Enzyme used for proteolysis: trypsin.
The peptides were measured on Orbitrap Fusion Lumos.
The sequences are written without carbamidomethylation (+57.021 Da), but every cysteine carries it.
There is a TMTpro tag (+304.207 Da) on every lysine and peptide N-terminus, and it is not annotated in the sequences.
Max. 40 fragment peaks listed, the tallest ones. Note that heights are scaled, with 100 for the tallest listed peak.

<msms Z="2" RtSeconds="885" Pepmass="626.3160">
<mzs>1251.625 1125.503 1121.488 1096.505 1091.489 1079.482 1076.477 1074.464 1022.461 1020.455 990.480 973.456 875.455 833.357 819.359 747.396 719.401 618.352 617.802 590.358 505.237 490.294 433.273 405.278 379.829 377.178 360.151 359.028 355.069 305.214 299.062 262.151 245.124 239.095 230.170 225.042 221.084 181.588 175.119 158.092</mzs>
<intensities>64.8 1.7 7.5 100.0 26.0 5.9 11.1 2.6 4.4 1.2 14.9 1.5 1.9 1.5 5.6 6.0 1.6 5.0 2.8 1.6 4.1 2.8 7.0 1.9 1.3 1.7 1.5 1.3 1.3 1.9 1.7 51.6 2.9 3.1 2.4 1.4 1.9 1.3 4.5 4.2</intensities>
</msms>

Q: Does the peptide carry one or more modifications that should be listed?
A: No, nothing to report.

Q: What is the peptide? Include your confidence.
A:
  QGQEQDSR | 99%

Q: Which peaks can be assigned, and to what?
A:
| m/z | ion |
|---|---|
| 1251.63 | p |
| 262.15 | y2 |
| 990.48 | b6 |
| 433.27 | b1 |
| 747.40 | b4 |
| 819.36 | y7 |
| 618.35 | b3 |
| 175.12 | y1 |
| 158.09 | y1-NH3 |
| 505.24 | y4 |
| 245.12 | y2-NH3 |
| 490.29 | b2 |
| 617.80 | p-NH3²⁺ |
| 875.46 | b5 |
| 405.28 | a1 |
| 305.21 | intact tag |
| 377.18 | y3 |
| 719.40 | a4 |
| 590.36 | a3 |
| 360.15 | y3-NH3 |
| 973.46 | b6-NH3 |

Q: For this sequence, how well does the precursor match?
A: theoretical_mz=626.3161; error=-0.1 ppm.

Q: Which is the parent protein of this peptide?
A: Fin bud initiation factor homolog (Fibin, Q9CQS3), residues 146 to 153.

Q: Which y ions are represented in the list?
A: y1, y2, y3, y4 and y7.